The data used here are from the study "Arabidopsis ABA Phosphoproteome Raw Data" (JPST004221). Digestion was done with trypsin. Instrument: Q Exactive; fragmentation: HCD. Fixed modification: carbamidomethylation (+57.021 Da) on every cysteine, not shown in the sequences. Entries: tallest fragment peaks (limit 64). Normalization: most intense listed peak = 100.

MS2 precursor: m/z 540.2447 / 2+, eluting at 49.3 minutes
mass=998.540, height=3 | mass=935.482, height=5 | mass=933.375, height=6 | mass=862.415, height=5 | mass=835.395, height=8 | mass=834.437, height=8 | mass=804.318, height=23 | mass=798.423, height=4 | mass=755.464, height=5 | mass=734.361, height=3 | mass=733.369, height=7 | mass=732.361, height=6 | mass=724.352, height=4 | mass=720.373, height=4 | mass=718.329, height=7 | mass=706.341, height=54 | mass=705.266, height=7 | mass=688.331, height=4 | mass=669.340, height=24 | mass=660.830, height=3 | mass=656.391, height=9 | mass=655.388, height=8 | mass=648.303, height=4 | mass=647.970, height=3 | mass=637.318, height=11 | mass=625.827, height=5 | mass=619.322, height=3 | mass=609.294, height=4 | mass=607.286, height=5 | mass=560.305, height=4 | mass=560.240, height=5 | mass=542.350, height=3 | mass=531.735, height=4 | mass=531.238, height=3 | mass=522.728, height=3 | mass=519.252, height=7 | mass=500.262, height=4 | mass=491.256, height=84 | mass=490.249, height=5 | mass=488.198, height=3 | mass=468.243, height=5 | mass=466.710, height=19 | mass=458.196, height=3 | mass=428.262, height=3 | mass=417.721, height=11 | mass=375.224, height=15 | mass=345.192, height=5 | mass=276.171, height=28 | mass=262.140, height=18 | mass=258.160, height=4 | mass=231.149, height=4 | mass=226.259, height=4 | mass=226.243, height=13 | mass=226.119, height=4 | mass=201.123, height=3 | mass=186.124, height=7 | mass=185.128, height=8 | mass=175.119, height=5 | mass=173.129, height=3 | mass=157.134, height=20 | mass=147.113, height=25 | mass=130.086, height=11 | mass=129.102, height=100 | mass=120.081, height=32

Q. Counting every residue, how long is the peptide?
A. 8 amino acid residues.

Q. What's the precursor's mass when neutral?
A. 1078.475 Da, where the mass equals 2 times (m/z − 1.00728).

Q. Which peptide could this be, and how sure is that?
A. FKS(ph)FDLDK
Match confidence: 99%

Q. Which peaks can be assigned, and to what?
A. 147.113: y1, 262.140: y2, 375.224: y3, 490.249: y4, 637.318: y5, 804.318: y6, 466.710: y7(2+), 276.171: b2, 705.266: b5, 933.375: b7, 129.102: y1-18, 130.086: y1-17, 706.341: y6-98, 834.437: y7-98, 417.721: y7-98(2+), 458.196: y7-17(2+), 258.160: b2-18, 345.192: b3-98, 607.286: b5-98, 720.373: b6-98, 835.395: b7-98, 491.256: parent-98(2+), 531.238: parent-18(2+), 531.735: parent-17(2+), 120.081: Imm-F
Likely interfering peptide: RLASINVENVETNR (3+, m/z 538.96): 175.119: y1, 428.262: b4, 519.252: y4, 655.388: b6, 732.361: y6